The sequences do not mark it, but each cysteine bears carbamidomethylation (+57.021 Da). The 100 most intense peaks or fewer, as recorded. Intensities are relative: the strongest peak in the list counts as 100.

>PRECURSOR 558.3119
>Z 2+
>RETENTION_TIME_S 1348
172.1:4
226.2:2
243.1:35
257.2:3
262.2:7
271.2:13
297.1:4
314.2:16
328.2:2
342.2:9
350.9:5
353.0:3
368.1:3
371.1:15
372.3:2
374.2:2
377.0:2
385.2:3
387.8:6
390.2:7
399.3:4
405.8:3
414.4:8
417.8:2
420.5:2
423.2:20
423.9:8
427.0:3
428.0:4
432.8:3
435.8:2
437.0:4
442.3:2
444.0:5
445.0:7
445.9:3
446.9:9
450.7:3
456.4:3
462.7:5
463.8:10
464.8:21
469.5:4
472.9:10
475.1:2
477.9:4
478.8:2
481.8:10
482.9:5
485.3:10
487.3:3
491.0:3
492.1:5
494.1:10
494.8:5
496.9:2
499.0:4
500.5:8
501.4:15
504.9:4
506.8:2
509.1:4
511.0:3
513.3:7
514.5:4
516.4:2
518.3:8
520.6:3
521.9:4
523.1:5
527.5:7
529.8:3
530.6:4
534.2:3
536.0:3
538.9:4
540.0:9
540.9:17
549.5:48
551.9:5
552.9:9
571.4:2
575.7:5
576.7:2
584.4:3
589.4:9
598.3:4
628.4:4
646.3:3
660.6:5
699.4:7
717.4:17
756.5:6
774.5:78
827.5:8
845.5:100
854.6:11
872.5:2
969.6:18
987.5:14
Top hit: GGGVAGGAAKKDK, very high
Calculated monoisotopic mass: 1114.6095 Da
Intensity explained: 58%
Bonds covered: 9 of 12
From protein: Histone H1.10 (H1-10, A0A6J0TZ25)
Taxon: Pogona vitticeps
Assigned peaks: b3 at 172.1, a4 at 243.1, y2 at 262.2, b4 at 271.2, a5 at 314.2, b5 at 342.2, y3 at 390.2, b6 at 399.3, y9-18^2+ at 414.4, y9^2+ at 423.2, y10-18^2+ at 463.8, y10^2+ at 472.9, b12^2+ at 485.3, y11^2+ or y4-17 at 501.4, y4 at 518.3, precursor-18^2+ at 549.5, y5-18 at 571.4, y5 at 589.4, b9 at 598.3, y7-18 at 699.4, y7 at 717.4, y8-18 at 756.5, y8 at 774.5, y9-18 at 827.5, y9 at 845.5, b11 at 854.6, b12 at 969.6

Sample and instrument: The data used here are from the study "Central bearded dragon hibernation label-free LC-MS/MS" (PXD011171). Origin (species): Pogona vitticeps. The digestion used trypsin. Run on Orbitrap Fusion Lumos. Fragments were measured at unit resolution, so match them within 0.5 m/z.